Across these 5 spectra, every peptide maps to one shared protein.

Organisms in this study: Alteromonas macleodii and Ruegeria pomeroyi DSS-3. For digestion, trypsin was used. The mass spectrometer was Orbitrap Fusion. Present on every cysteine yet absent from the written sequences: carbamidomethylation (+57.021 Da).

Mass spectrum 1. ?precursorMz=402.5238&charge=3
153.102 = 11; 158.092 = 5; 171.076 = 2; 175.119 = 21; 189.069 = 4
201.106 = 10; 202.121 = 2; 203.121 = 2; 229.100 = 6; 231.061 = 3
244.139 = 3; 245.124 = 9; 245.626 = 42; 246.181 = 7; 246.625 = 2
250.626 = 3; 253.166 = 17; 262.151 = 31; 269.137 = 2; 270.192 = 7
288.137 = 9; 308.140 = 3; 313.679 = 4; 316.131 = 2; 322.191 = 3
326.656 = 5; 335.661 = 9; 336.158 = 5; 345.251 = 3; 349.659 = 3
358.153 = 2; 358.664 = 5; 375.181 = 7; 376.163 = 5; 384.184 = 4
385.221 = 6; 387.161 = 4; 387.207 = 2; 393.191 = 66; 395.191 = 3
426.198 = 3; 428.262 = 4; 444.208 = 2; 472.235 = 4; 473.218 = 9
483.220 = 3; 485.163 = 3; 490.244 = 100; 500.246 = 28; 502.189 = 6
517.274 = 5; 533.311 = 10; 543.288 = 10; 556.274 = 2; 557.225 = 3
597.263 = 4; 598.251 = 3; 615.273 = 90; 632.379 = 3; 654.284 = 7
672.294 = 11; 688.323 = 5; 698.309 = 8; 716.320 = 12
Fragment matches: y1 = 175.119; y2 = 262.151; y3 = 393.191; y4 = 490.244; y4 2+ = 245.626; b2 = 270.192; b3 = 385.221; b4 = 500.246; b4 2+ = 250.626; b5 = 615.273; b5 2+ = 308.140; b6 = 716.320; b6 2+ = 358.664; y1-NH3 = 158.092; y2-H2O = 244.139; y2-NH3 = 245.124; y3-H2O = 375.181; y3-NH3 = 376.163; y4-H2O = 472.235; y4-NH3 = 473.218; b2-NH3 = 253.166; b4-NH3 = 483.220; b5-H2O = 597.263; b5-NH3 = 598.251; b6-H2O = 698.309; b6-H2O 2+ = 349.659; a6 = 688.323; PM-CO internal = 201.106; PM internal = 229.100; DD internal = 231.061; PMS internal = 316.131; RDD internal = 387.161; RDDD internal = 502.189
Potential peptides:
1. LRDDDTPMSR, very high, 99%

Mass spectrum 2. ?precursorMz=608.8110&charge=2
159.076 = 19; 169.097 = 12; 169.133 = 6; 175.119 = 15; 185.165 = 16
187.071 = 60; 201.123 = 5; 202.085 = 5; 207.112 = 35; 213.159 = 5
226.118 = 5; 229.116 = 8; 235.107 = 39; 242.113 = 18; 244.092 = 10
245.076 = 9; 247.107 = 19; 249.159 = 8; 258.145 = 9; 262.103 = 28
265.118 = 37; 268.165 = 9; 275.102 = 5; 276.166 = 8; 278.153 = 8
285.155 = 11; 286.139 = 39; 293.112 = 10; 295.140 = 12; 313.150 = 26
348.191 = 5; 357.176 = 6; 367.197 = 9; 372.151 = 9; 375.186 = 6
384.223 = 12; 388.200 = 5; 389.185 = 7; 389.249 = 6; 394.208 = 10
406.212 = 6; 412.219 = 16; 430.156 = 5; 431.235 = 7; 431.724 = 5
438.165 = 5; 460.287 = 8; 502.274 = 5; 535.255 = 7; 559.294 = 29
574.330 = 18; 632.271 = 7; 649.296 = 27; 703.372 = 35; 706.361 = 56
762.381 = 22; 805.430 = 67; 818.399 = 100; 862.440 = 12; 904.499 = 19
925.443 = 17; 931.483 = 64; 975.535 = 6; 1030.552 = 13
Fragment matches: y1 = 175.119; y2 = 276.166; y3 = 389.249; y4 = 460.287; y5 = 574.330; y6 = 703.372; y7 = 818.399; y8 = 931.483; y9 = 1030.552; b2 = 187.071; b3 = 286.139; a2 = 159.076; a3 = 258.145; DENA internal = 430.156
Potential peptides:
1. GEVIDENALTR, very high, 99%
Likely co-fragmented peptide: SGPAVVFGAGGAAR (2+), giving b3 = 242.113; b4 = 313.150; b5 = 412.219; y5 = 431.235; y6 = 502.274; y7 = 559.294; y8 = 706.361; y9 = 805.430; y10 = 904.499; y11 = 975.535

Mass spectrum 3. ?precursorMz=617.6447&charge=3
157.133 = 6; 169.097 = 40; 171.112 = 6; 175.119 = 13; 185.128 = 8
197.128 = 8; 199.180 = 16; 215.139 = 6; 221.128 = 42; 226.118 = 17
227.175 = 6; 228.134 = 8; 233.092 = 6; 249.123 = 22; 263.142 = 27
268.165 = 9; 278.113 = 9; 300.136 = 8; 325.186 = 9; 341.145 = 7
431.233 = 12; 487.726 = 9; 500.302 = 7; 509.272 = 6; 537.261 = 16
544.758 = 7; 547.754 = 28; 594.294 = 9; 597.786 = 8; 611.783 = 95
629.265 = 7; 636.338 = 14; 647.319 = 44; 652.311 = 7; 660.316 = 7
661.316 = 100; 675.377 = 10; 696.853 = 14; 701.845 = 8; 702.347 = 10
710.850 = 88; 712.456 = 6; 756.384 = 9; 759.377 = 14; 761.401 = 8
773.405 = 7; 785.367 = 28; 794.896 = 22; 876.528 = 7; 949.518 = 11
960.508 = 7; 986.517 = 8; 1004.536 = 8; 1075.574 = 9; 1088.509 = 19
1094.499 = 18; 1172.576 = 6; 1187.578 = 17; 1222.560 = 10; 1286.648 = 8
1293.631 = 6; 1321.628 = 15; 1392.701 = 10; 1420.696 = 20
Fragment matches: y2 = 263.142; y4 = 431.233; b2 = 249.123; b6 = 629.265; b7 = 785.367; b10 = 1094.499; b10 2+ = 547.754; b11 = 1222.560; b11 2+ = 611.783; b12 = 1321.628; b12 2+ = 661.316; b13 = 1420.696; b13 2+ = 710.850; b14 2+ = 759.377; b15 2+ = 794.896; b12-H2O 2+ = 652.311; b13-H2O 2+ = 701.845; a2 = 221.128; a12 = 1293.631; a13 = 1392.701; PA internal = 169.097; VP internal = 197.128; QV internal = 228.134; VPA internal = 268.165; PAM internal = 300.136; PDQ internal = 341.145; PPDQVV internal = 636.338; b13-H2O 2+ M+1 = 702.347
Potential peptides:
1. TFADGHRPPDQVVPAML, very high, 99%

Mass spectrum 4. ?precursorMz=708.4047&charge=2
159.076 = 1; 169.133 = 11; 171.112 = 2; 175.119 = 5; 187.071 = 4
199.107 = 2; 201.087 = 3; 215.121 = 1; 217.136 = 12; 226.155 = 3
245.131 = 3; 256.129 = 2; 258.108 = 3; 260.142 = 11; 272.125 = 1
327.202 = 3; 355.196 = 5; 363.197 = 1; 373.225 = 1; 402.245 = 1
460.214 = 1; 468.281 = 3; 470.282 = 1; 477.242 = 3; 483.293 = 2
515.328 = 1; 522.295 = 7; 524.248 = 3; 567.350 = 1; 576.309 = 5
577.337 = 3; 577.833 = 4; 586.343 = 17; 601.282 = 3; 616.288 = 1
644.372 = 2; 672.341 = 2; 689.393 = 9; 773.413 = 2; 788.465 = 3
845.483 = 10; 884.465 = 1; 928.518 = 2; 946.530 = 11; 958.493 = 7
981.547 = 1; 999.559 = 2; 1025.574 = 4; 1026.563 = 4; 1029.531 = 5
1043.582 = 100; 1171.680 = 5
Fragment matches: y1 = 175.119; y3 = 363.197; y4 = 477.242; y5 = 576.309; y6 = 689.393; y7 = 788.465; y8 = 845.483; y9 = 946.530; y10 = 1043.582; y10 2+ = 522.295; y11 = 1171.680; y11 2+ = 586.343; b2 = 245.131; b3 = 373.225; b4 = 470.282; b11 2+ = 577.833; y4-NH3 = 460.214; y9-H2O = 928.518; y10-H2O = 1025.574; y10-NH3 = 1026.563; y11-H2O 2+ = 577.337; a2 = 217.136; TG internal = 159.076; PT-CO internal = 171.112; PT internal = 199.107; KP internal = 226.155; PTG internal = 256.129; MK internal = 260.142; KPT internal = 327.202; PTGV internal = 355.196; PTGVI internal = 468.281; PTGVIV internal = 567.350
Potential peptides:
1. LMKPTGVIVNTSR, very high, 99%

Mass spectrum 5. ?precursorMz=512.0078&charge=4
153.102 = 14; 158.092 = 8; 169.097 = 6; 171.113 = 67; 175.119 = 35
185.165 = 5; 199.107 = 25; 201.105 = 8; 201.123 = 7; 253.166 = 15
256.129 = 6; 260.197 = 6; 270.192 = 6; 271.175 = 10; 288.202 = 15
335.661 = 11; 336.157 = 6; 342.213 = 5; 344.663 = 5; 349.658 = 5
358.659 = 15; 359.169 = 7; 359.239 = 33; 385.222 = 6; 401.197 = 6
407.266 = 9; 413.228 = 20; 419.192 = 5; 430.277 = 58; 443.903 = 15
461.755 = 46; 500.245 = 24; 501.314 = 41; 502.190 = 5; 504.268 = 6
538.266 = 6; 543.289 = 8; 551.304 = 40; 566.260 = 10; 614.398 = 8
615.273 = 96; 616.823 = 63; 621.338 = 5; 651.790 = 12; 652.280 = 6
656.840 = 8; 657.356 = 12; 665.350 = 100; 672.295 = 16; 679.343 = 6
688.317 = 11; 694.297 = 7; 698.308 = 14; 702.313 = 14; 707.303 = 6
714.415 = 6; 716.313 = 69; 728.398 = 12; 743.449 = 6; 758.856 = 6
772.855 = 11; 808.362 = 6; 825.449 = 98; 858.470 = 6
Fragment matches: y1 = 175.119; y2 = 288.202; y3 = 359.239; y4 = 430.277; y5 = 501.314; y6 = 614.398; y8 = 858.470; y10 2+ = 551.304; y11 2+ = 616.823; y12 2+ = 665.350; y12 3+ = 443.903; b2 = 270.192; b3 = 385.222; b4 = 500.245; b5 = 615.273; b6 = 716.313; b6 2+ = 358.659; b11 2+ = 651.790; b13 2+ = 772.855; y1-NH3 = 158.092; y2-NH3 = 271.175; y3-NH3 = 342.213; y12-NH3 2+ = 656.840; b2-NH3 = 253.166; b6-H2O = 698.308; b6-H2O 2+ = 349.658; b12-H2O 2+ = 707.303; SRD internal = 359.169; RDDD internal = 502.190
Potential peptides:
1. LRDDDTPMSRDELAAALR, very high, 99%
Likely co-fragmented peptide: TPPASYFLK (2+), giving b2 = 199.107; y2 = 260.197; y3 = 407.266; y5 = 657.356; y6 = 728.398; y7 = 825.449

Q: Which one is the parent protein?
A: D-isomer specific 2-hydroxyacid dehydrogenase family protein (SPO0632, Q5LVR8, Ruegeria pomeroyi).

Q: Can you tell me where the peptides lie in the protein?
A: LRDDDTPMSR (30-39), LRDDDTPMSRDELAAALR (30-47), LMKPTGVIVNTSR (231-243), GEVIDENALTR (244-254), TFADGHRPPDQVVPAML (312-328).

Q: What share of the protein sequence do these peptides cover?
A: Coverage = 59/328 residues = 18%.